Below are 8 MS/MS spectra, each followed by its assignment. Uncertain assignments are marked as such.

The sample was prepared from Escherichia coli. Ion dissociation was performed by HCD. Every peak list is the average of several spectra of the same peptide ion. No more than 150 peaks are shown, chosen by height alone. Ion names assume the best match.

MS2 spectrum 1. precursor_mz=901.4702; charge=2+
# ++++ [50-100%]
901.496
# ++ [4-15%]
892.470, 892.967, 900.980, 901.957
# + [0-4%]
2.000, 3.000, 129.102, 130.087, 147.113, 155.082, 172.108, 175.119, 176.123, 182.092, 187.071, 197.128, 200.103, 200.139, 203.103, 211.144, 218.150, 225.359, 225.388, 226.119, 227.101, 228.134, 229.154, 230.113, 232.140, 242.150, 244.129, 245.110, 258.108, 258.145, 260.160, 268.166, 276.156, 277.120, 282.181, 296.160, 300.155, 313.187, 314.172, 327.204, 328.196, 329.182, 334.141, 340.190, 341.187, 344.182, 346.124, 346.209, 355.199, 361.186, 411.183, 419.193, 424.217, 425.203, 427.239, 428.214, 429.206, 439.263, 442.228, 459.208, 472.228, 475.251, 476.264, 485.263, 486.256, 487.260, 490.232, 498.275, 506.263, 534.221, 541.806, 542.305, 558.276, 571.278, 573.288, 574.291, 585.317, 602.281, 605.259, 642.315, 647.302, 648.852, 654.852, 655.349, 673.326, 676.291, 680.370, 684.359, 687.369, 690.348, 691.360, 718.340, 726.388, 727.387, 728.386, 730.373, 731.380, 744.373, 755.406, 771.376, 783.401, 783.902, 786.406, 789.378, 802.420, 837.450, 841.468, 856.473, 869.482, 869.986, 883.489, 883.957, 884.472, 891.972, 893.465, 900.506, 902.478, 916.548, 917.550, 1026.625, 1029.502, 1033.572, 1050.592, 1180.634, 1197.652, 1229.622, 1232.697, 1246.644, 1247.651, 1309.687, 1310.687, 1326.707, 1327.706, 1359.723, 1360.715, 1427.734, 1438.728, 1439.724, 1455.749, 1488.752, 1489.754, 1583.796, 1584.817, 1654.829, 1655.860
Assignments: y1-H2O 129.102 | y1-NH3 130.087 | y1 147.113 | a2 172.108 | b2-H2O 182.092 | b2 200.103 | y2-H2O 200.139 | y2 218.150 | b3-NH3 296.160 | b3 313.187 | int ALE 314.172 | y3-H2O 329.182 | int ELP 340.190 | b4-H2O 424.217 | b4-NH3 425.203 | b4 442.228 | y4-NH3 459.208 | b11-H2O^2 654.852 | b11-H2O^2 13C 655.349 | b13-H2O^2 783.902 | y14^2 837.450 | parent-H2O^2 892.470 | parent-H2O^2 13C 892.967 | parent-H2O^2 13C2 893.465 | b9-NH3 1033.572 | b9 1050.592 | b10-NH3 1180.634 | b10 1197.652 | y10-H2O 1229.622 | b11-NH3 1309.687 | b11-NH3 13C 1310.687 | b11 1326.707 | b11 13C 1327.706 | b12-NH3 1438.728 | b12-NH3 13C 1439.724 | b12 1455.749 | b13 1584.817
Suggested sequence: QALELPRELFEEQ[Deamidated]AK
Confidence in the match: strong, 95%
Could also be: nothing close
Molecular formula: C80H128N20O27
Intensity explained: 14%
Bond coverage: 10 of 14

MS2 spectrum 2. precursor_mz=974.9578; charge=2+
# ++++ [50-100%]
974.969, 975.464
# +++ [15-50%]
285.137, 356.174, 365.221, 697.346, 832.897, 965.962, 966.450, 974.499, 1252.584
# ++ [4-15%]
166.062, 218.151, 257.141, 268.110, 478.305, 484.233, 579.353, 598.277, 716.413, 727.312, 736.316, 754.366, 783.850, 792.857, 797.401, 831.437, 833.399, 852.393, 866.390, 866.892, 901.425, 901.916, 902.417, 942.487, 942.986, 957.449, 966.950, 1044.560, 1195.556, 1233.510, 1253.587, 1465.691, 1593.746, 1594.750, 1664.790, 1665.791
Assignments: y2 218.151 | a2 257.141 | b2 285.137 | b3 356.174 | y3 365.221 | y4 478.305 | b5 484.233 | y5 579.353 | b6 598.277 | b7 697.346 | y6 716.413 | b14-H2O^2 727.312 | b14^2 736.316 | b8 754.366 | b15-H2O^2 783.850 | b15^2 792.857 | y7 831.437 | y16^2 832.897 | y16^2 13C 833.399 | b16^2 866.390 | b16^2 13C 866.892 | y17^2 901.425 | b17^2 901.916 | b17^2 13C 902.417 | parent-H2O^2 965.962 | parent-NH3^2 966.450 | parent-NH3^2 13C 966.950 | parent^2 974.969 | parent^2 13C 975.464 | y9 1044.560 | y10 1195.556 | b12 1233.510 | y11 1252.584 | y11 13C 1253.587 | y13 1465.691 | y15 1593.746 | y15 13C 1594.750 | y16 1664.790 | y16 13C 1665.791
Suggested sequence: FHAGANVGC[Trioxidation]GRDHTLFAK
Confidence in the match: very strong, 99%
Could also be: nothing close
Molecular formula: C83H125N27O26S
Intensity explained: 88%
Bond coverage: 15 of 17

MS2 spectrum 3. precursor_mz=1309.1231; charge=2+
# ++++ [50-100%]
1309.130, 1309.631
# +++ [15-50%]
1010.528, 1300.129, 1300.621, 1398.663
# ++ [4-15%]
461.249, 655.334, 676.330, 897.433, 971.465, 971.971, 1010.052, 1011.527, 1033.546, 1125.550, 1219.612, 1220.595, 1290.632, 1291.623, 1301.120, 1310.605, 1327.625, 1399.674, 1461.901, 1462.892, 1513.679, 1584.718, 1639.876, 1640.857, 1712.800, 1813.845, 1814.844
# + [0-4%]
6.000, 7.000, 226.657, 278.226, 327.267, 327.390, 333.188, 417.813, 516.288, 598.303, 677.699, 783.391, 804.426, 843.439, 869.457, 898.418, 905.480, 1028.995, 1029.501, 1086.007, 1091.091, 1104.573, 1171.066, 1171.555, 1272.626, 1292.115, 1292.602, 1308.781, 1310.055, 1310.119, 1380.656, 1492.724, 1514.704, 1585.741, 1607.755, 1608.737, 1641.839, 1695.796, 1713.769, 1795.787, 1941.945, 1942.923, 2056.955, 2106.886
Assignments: y3 333.188 | y4 461.249 | y5 598.303 | y6 655.334 | b6 676.330 | y7 783.391 | b7 804.426 | y8 897.433 | y16-H2O^2 898.418 | b8 905.480 | y17^2 971.465 | y17^2 13C 971.971 | y9 1010.528 | y9 13C 1011.527 | y18^2 1028.995 | y18^2 13C 1029.501 | b9 1033.546 | b10 1104.573 | y10 1125.550 | y21^2 1171.066 | y21^2 13C 1171.555 | b11 1219.612 | b11 13C 1220.595 | b12-H2O 1272.626 | b12 1290.632 | b12 13C 1291.623 | parent-H2O^2 1300.129 | parent-H2O^2 13C 1300.621 | parent-H2O^2 13C2 1301.120 | parent^2 1309.130 | parent^2 13C 1309.631 | parent^2 13C2 1310.119 | parent^2 13C3 1310.605 | y11 1327.625 | y12-H2O 1380.656 | y12 1398.663 | y12 13C 1399.674 | b13 1492.724 | y13 1513.679 | y13 13C 1514.704 | y14 1584.718 | y14 13C 1585.741 | b14 1607.755 | b14 13C 1608.737 | y15-NH3 1695.796 | y15 1712.800 | y16-H2O 1795.787 | y16 1813.845 | y16 13C 1814.844 | y17 1941.945 | y17 13C 1942.923 | y18 2056.955
Suggested sequence: LYGNLDKTQADAW[Oxidation]DINQGHQSAR
Confidence in the match: very strong, 99%
Could also be: nothing close
Molecular formula: C111H169N35O39
Intensity explained: 87%
Bond coverage: 17 of 22

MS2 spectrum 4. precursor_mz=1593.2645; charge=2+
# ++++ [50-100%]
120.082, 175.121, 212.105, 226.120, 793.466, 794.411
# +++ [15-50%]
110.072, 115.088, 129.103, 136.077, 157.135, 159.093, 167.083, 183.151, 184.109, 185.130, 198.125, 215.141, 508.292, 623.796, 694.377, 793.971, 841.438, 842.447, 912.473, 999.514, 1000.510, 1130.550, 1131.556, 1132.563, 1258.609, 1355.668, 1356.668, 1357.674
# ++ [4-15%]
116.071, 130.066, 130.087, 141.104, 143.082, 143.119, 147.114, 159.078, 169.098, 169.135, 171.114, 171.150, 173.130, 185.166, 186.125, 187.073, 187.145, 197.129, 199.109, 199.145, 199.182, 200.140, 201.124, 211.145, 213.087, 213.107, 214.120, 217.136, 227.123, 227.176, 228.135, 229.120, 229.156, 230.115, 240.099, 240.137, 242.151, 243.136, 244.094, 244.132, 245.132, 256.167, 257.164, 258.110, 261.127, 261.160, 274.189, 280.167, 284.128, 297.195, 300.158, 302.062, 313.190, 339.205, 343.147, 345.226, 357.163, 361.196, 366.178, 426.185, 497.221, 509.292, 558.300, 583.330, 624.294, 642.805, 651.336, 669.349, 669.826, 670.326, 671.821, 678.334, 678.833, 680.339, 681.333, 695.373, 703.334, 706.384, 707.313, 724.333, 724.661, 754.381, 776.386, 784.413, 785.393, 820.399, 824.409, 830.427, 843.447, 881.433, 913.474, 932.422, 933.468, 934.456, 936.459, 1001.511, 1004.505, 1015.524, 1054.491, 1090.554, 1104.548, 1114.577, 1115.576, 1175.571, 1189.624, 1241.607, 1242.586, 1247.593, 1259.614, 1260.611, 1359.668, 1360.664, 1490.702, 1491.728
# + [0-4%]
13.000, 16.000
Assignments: imm(F) 120.082 | imm(Y) 136.077 | a2 157.135 | imm(W) 159.093 | y1 175.121 | b2 185.130 | int AAT-H2O 226.120 | int AAT-H2O 13C 227.123 | int AAT 244.132 | b3 256.167 | y2-NH3 257.164 | y2 274.189 | int GEI 300.158 | b4-H2O 339.205 | y3 345.226 | int PQM 357.163 | int FWY 497.221 | y4 508.292 | y4 13C 509.292 | y5 694.377 | y5 13C 695.373 | y6-NH3 824.409 | y6 841.438 | y6 13C 842.447 | y6 13C2 843.447 | y7 912.473 | y7 13C 913.474 | b9 932.422 | y8 999.514 | y8 13C 1000.510 | y8 13C2 1001.511 | y9 1130.550 | y9 13C 1131.556 | y9 13C2 1132.563 | y10 1258.609 | y10 13C 1259.614 | y10 13C2 1260.611 | y11 1355.668 | y11 13C 1356.668 | y11 13C2 1357.674 | b13 1359.668 | b13 13C 1360.664
Suggested sequence: IAATM[Oxidation]DNAQKGEIM[Oxidation]PNIPQMSAFWYAVR
Confidence in the match: very strong, 98%
Could also be: nothing close
Molecular formula: C140H217N37O42S3
Intensity explained: 43%
Bond coverage: 15 of 27

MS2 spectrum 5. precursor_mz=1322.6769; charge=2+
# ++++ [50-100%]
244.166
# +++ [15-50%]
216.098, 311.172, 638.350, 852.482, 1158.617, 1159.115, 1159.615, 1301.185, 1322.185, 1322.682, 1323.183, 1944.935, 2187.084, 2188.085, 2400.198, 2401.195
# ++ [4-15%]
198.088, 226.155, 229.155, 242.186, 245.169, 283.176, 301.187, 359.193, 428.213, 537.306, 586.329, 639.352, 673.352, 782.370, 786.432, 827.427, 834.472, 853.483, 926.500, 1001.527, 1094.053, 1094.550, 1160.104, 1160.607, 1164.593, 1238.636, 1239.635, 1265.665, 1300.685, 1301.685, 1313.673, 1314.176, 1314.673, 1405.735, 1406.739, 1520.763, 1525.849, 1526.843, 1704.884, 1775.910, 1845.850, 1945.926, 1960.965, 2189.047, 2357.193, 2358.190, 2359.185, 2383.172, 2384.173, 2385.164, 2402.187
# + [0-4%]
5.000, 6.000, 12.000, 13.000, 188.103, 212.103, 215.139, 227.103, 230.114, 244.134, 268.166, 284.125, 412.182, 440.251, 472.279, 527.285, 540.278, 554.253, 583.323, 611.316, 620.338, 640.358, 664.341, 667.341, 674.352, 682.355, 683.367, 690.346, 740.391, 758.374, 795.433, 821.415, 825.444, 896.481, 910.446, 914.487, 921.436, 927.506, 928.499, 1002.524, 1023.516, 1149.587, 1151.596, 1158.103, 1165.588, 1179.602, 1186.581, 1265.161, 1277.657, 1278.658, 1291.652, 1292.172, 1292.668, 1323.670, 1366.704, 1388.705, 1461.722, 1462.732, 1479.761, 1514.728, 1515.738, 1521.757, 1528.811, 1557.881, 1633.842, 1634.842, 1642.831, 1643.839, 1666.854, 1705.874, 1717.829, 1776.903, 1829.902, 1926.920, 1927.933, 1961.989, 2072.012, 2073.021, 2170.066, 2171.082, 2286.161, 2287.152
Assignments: y2-H2O 226.155 | y2 244.166 | y2 13C 245.169 | b3-H2O 268.166 | int PEG 284.125 | y3 359.193 | int PEGQ 412.182 | int ALDQ 428.213 | b4-H2O 440.251 | y4 472.279 | b5-H2O 537.306 | int PEGQAA 554.253 | b12-H2O^2 611.316 | y6 673.352 | y6 13C 674.352 | y7 786.432 | y8-H2O 896.481 | y8 914.487 | y9 1001.527 | y9 13C 1002.524 | y20^2 1094.053 | y20^2 13C 1094.550 | y10 1164.593 | y10 13C 1165.588 | parent-H2O^2 1313.673 | parent-H2O^2 13C 1314.176 | parent-H2O^2 13C2 1314.673 | parent^2 1322.682 | parent^2 13C 1323.183 | parent^2 13C2 1323.670 | y12-NH3 1388.705 | y12 1405.735 | y12 13C 1406.739 | y13 1520.763 | y13 13C 1521.757 | y14 1633.842 | y14 13C 1634.842 | b15 1643.839 | y15 1704.884 | y15 13C 1705.874 | y16 1775.910 | y16 13C 1776.903 | y19-H2O 2072.012 | y19-H2O 13C 2073.021 | y20-NH3 2170.066 | y20-NH3 13C 2171.082 | y20 2187.084 | y20 13C 2188.085 | b21 2286.161 | b21 13C 2287.152 | b22-H2O 2383.172 | b22-H2O 13C 2384.173 | b22-H2O 13C2 2385.164
Suggested sequence: ATLK[Carboxy]PEGQAALDQLYSQLSNLDPK
Confidence in the match: very strong, 99%
Could also be: nothing close
Molecular formula: C115H186N30O41
Intensity explained: 41%
Bond coverage: 14 of 23

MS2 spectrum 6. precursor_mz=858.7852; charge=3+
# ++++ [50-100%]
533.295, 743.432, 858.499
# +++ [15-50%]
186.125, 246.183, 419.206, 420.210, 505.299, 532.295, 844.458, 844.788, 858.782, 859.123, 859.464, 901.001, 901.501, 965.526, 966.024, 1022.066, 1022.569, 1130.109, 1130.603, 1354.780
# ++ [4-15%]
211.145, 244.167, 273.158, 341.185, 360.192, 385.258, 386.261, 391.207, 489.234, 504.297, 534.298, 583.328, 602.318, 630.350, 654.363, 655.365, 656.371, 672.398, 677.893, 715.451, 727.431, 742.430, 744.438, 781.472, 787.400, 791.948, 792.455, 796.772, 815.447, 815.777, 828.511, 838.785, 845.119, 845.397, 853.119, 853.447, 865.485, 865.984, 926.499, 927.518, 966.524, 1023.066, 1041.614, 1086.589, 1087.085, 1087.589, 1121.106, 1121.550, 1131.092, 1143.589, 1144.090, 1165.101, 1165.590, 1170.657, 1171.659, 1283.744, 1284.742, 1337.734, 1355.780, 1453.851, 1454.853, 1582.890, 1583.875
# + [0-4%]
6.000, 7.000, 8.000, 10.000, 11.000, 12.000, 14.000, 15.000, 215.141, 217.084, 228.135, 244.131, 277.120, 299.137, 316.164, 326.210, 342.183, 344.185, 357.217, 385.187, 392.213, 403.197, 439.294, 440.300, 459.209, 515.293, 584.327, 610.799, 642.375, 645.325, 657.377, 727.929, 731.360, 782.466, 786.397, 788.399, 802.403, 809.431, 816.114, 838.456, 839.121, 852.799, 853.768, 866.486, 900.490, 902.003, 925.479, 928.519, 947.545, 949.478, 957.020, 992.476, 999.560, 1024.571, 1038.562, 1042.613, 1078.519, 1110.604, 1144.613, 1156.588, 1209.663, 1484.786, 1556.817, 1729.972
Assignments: y2 246.183 | b3-NH3 299.137 | b3 316.164 | y3-H2O 357.217 | b4-H2O 385.187 | b4 403.197 | int SELE 459.209 | b11^2 610.799 | y11^2 642.375 | b6 645.325 | y6-NH3 655.365 | y6-NH3 13C 656.371 | y6-NH3 13C2 657.377 | y6 672.398 | y12^2 677.893 | y13^2 727.431 | y13^2 13C 727.929 | y14^2 791.948 | y14^2 13C 792.455 | parent-NH3^3 853.119 | parent-NH3^3 13C 853.447 | parent-NH3^3 13C2 853.768 | parent^3 858.782 | parent^3 13C 859.123 | parent^3 13C2 859.464 | y15^2 865.485 | y15^2 13C 865.984 | y15^2 13C2 866.486 | y16^2 901.001 | y16^2 13C 901.501 | y16^2 13C2 902.003 | y17-NH3^2 957.020 | y17^2 965.526 | y17^2 13C 966.024 | y17^2 13C2 966.524 | b9 992.476 | y18^2 1022.066 | y18^2 13C 1022.569 | y18^2 13C2 1023.066 | y9 1041.614 | y9 13C 1042.613 | y19^2 1086.589 | y19^2 13C 1087.085 | y19^2 13C2 1087.589 | y20-H2O^2 1121.106 | y20^2 1130.109 | y20^2 13C 1130.603 | y20^2 13C2 1131.092 | b21-NH3^2 1156.588 | b21^2 1165.101 | b21^2 13C 1165.590 | y10 1170.657 | y10 13C 1171.659 | y11 1283.744 | y11 13C 1284.742 | y12 1354.780 | y12 13C 1355.780 | y13 1453.851 | y13 13C 1454.853 | y14 1582.890 | y14 13C 1583.875 | y15 1729.972
Suggested sequence: SGK[Carbamyl]SELEAFEVALENVRPTVEVK
Confidence in the match: moderate, 65%
Could also be: [Carbamyl]-SGKSELEAFEVALENVRPTVEVK (very weak, 35%)
The site of the modification is ambiguous.

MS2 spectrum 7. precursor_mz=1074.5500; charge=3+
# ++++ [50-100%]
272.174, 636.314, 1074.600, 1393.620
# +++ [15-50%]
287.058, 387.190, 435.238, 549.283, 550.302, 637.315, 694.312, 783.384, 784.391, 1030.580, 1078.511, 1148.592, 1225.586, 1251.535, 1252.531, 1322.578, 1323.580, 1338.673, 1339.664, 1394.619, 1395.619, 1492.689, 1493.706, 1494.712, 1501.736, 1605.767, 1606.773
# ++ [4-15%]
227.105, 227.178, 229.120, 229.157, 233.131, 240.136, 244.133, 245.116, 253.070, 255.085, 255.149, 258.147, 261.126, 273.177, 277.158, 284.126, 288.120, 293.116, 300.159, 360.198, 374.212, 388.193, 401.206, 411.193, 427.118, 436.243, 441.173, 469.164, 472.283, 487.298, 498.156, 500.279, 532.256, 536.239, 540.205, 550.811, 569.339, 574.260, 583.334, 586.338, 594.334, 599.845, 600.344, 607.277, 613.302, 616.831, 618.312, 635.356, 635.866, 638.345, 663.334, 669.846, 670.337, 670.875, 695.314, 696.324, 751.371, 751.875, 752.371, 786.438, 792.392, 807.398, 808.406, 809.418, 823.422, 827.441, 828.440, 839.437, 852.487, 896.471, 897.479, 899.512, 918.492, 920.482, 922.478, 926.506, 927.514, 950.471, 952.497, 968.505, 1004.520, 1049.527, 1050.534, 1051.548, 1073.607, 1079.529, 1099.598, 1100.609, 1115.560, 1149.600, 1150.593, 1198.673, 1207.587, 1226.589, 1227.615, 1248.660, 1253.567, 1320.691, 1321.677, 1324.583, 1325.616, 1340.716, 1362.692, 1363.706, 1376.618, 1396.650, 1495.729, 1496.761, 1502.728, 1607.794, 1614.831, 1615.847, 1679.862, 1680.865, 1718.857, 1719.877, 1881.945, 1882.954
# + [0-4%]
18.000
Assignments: y2-H2O 258.147 | b5-NH3^2 300.159 | y3-H2O 387.190 | y3-H2O 13C 388.193 | y4 536.239 | b9^2 550.302 | b9^2 13C 550.811 | y5 607.277 | b11^2 635.356 | b11^2 13C 635.866 | b12^2 670.875 | y6 694.312 | y6 13C 695.314 | y6 13C2 696.324 | y7 807.398 | y7 13C 808.406 | y7 13C2 809.418 | y8 920.482 | y9 1049.527 | y9 13C 1050.534 | y9 13C2 1051.548 | b9 1099.598 | b9 13C 1100.609 | y10 1148.592 | y10 13C 1149.600 | y10 13C2 1150.593 | b12 1340.716 | y12 1362.692 | y12 13C 1363.706 | y13 1493.706 | y13 13C 1494.712 | y13 13C2 1495.729 | y15 1679.862 | y15 13C 1680.865 | y17 1881.945 | y17 13C 1882.954
Suggested sequence: [Propionamide]-SITKDQIIEAVAAMSVMDVVELISAMEEK
Confidence in the match: strong, 90%
Could also be: nothing close
Molecular formula: C138H237N33O48S3
Intensity explained: 21%
Bond coverage: 13 of 28

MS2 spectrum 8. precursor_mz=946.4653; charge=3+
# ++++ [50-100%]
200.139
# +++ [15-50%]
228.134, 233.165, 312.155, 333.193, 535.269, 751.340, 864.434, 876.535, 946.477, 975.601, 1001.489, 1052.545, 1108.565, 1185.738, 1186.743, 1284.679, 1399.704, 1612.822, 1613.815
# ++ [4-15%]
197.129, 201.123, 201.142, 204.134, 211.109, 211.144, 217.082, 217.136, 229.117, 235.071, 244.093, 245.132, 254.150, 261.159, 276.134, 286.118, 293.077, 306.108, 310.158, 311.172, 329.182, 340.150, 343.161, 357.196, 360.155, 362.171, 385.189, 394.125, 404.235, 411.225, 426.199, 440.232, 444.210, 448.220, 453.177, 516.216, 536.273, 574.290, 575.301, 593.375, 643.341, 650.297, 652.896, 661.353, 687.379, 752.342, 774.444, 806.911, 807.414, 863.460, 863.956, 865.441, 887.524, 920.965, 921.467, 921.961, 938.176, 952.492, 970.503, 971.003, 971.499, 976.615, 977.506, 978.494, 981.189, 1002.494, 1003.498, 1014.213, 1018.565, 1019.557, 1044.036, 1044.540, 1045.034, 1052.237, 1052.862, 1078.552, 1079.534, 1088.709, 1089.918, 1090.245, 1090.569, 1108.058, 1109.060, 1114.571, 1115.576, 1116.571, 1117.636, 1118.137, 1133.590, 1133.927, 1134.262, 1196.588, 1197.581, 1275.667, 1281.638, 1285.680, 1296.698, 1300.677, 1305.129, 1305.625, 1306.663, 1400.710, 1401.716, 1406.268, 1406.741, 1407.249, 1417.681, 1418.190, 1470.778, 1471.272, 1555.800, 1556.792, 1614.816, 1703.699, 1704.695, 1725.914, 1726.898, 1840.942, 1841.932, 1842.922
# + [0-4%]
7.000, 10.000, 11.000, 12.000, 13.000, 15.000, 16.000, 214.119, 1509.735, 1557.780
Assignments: a2 200.139 | int DL-CO 201.123 | a2 13C 201.142 | b2-NH3 211.109 | int GGV 214.119 | int TD 217.082 | b2 228.134 | int DL 229.117 | int GAF 276.134 | b3-H2O 311.172 | b3-NH3 312.155 | b3 329.182 | y2 333.193 | int DLGG 343.161 | int FVD 362.171 | y3 404.235 | b4-H2O 426.199 | b4 444.210 | y4 535.269 | y4 13C 536.273 | y5 650.297 | b7 751.340 | b7 13C 752.342 | y15^2 806.911 | y15^2 13C 807.414 | y16^2 863.460 | y16^2 13C 863.956 | y7 864.434 | y7 13C 865.441 | y17^2 920.965 | y17^2 13C 921.467 | y17^2 13C2 921.961 | parent^3 946.477 | y18^2 970.503 | y18^2 13C 971.003 | y18^2 13C2 971.499 | b19-H2O^2 978.494 | y8 1001.489 | y8 13C 1002.494 | y8 13C2 1003.498 | b20^2 1044.036 | b20^2 13C 1044.540 | b20^2 13C2 1045.034 | y20^2 1079.534 | y21^2 1108.058 | y21^2 13C 1108.565 | y21^2 13C2 1109.060 | y9 1114.571 | y9 13C 1115.576 | y9 13C2 1116.571 | y22^2 1197.581 | y11 1284.679 | y11 13C 1285.680 | y12 1399.704 | y12 13C 1400.710 | y12 13C2 1401.716 | y14 1555.800 | y14 13C 1556.792 | y14 13C2 1557.780 | y15 1612.822 | y15 13C 1613.815 | y15 13C2 1614.816 | y16 1725.914 | y16 13C 1726.898 | y17 1840.942 | y17 13C 1841.932 | y17 13C2 1842.922
Suggested sequence: NLTDY[Oxidation]GAFVDLGGVDGLLHITDMAWK
Confidence in the match: very strong, 99%
Could also be: nothing close
Molecular formula: C128H193N31O40S
Intensity explained: 57%
Bond coverage: 21 of 25